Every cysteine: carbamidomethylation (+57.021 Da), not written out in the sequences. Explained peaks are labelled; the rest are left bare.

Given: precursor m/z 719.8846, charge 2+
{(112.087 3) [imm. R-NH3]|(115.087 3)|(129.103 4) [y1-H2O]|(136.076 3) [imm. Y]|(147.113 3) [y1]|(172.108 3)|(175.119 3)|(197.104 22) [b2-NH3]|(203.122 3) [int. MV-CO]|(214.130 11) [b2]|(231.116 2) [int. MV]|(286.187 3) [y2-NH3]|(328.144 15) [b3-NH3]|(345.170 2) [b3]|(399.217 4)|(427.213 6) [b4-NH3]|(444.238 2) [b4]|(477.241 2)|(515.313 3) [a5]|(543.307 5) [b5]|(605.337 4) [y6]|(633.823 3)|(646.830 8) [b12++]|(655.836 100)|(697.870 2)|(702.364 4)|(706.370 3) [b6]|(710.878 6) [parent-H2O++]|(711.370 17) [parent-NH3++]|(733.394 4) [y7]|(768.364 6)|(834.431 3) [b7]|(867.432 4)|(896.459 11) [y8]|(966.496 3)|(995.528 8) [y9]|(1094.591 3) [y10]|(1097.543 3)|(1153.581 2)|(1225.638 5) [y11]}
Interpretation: GRMVVYQGGTSRK - 99%
Error: +2.5 ppm; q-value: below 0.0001; Species: Mus musculus; Precursor neutral mass: 1437.755 Da

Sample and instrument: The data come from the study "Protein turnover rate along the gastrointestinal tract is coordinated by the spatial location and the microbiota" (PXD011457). Taxon: Mus musculus. Experimental condition: fraction: SAX fraction pH 11. The proteins had been digested by trypsin. Note that fragmentation was by HCD.